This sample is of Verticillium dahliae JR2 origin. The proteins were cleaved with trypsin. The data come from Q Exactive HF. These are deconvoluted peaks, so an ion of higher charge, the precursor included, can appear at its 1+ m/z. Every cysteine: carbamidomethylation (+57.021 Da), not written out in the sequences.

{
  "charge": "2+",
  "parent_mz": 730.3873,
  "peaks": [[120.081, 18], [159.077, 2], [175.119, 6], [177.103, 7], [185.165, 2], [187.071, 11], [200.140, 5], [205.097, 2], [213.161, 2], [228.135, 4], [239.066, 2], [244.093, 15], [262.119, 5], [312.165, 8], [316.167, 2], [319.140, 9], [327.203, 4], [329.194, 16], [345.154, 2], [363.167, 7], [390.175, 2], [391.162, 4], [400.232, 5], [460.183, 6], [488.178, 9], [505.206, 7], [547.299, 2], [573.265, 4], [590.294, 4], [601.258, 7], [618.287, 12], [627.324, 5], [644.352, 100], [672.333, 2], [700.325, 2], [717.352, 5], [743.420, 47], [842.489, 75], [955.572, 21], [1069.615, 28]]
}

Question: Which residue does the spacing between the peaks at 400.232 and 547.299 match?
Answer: It works out to 147.067, which fits phenylalanine (F) (residue mass 147.068).

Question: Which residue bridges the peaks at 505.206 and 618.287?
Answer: The peaks are 113.081 apart, matching leucine or isoleucine (L/I) with residue mass 113.084.

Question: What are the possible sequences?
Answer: DAGFNIVVPFAPGR
Match confidence: high, 99%

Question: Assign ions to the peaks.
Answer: 175.119 y1, 329.194 y3, 400.232 y4, 547.299 y5, 644.352 y6, 743.420 y7, 842.489 y8, 955.572 y9, 1069.615 y10, 187.071 b2, 244.093 b3, 391.162 b4, 505.206 b5, 618.287 b6, 717.352 b7, 312.165 y3-NH3, 627.324 y6-NH3, 488.178 b5-NH3, 601.258 b6-NH3, 700.325 b7-NH3, 159.077 a2, 363.167 a4, 590.294 a6, 177.103 internal GF-CO, 185.165 internal IV-CO, 200.140 internal NI-CO, 205.097 internal GF, 213.161 internal IV, 228.135 internal NI, 262.119 internal FN, 316.167 internal PFA, 319.140 internal GFN, 327.203 internal NIV, 390.175 internal AGFN, 120.081 imm(F)

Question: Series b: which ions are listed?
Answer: b2, b3, b4, b5, b6 and b7.